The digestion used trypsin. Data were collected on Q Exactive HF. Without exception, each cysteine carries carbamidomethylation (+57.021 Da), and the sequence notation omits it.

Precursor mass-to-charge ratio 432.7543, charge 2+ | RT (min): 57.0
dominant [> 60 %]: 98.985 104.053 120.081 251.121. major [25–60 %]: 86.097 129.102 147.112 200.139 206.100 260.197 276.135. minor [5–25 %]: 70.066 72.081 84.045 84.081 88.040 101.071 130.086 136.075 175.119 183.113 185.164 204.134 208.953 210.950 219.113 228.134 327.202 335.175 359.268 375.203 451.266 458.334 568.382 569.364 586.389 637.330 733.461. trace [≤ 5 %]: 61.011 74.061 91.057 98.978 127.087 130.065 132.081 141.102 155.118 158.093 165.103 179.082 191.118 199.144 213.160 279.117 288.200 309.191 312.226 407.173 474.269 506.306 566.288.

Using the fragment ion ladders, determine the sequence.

The neutral mass calculated from the precursor m/z 432.7543 and charge 2+ is 863.494 Da.

Reading from the C-terminal end, the y series starts at water plus a proton (19.018):
y1 147.112: +128.094 = K
y2 260.197: +113.085 = L/I
y3 359.268: +99.071 = V
y4 458.334: +99.066 = V
y5 586.389: +128.055 = Q
y6 733.461: +147.072 = F
Beyond the last y ion, up to the whole peptide (MH+): 131.04 = M

b ions: N-terminus first, starting mass one proton (1.007):
b2 279.117: +278.110 = a gap that could be D + Y, or F + M
b3 407.173: +128.056 = Q

We match the spectrum to MFQVVLK, calculated mass 863.494 Da. The steps do not tell L from I, so the letters chosen there are not shown by the ladders.

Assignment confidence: almost certain, 99%
What each peak is: 72.081 = imm V | 84.045 = imm Q-NH3 | 84.081 = imm K-NH3 | 86.097 = imm L/I | 101.071 = imm Q | 104.053 = imm M | 120.081 = imm F | 129.102 = y1-H2O | 130.086 = y1-NH3 | 147.112 = y1 | 185.164 = int VL-CO | 199.144 = int VV | 200.139 = int QV-CO | 213.160 = int VL | 228.134 = int QV | 251.121 = a2 | 260.197 = y2 | 276.135 = int FQ | 279.117 = b2 | 312.226 = int VVL | 327.202 = int QVV | 359.268 = y3 | 375.203 = int FQV | 407.173 = b3 | 458.334 = y4 | 474.269 = int FQVV | 569.364 = y5-NH3 | 586.389 = y5 | 733.461 = y6